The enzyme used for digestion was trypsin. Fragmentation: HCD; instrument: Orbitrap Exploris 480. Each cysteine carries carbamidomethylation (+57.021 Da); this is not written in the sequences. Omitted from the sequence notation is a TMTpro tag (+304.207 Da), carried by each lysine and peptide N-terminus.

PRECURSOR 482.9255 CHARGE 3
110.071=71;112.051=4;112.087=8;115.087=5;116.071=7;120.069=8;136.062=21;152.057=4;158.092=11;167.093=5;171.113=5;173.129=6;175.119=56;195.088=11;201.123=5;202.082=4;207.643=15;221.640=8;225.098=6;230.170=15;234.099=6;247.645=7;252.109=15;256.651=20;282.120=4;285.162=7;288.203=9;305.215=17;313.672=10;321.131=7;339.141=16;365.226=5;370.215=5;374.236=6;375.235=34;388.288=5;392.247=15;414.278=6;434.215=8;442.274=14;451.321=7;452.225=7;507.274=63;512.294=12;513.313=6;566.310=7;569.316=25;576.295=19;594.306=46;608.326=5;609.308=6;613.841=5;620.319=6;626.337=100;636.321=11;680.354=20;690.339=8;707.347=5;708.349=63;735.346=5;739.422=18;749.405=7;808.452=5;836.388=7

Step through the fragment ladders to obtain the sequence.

Precursor m/z = 482.9255, charge = 3+, neutral mass = 1445.755 Da.

The y series is read from the C-terminus and starts from water plus a proton (19.018):
y1 175.119: +156.101 = R
y2 288.203: +113.084 = L/I
y3 375.235: +87.032 = S
y4 512.294: +137.059 = H
y5 569.316: +57.022 = G
y6 626.337: +57.021 = G
y7 739.422: +113.085 = L/I
From the final y ion to the full peptide (MH+): 707.34 = residues left unassigned

b series read N-terminus first; origin at a proton (1.007):
b1 392.247: +391.240 = S with the terminal +304.21
b2 507.274: +115.027 = D
b3 594.306: +87.032 = S
b4 708.349: +114.043 = N

The match is SDSNLGGHSIR (calculated mass 1445.755 Da). Note that the steps do not separate L from I.

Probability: 99%
Marked peaks:
175.119	y1
288.203	y2
375.235	y3
512.294	y4
256.651	y4++
569.316	y5
285.162	y5++
626.337	y6
313.672	y6++
739.422	y7
370.215	y7++
392.247	b1
507.274	b2
594.306	b3
708.349	b4
158.092	y1-NH3
247.645	y4-H2O++
608.326	y6-H2O
609.308	y6-NH3
576.295	b3-H2O
690.339	b4-H2O
566.310	a3
680.354	a4
167.093	GH-CO internal
171.113	LG internal
173.129	SI-CO internal
195.088	GH internal
201.123	SI internal
202.082	SN internal
225.098	HS internal
252.109	GGH internal
282.120	GHS internal
339.141	GGHS internal
110.071	Imm-H
112.087	Imm-R-NH3
305.215	tag ion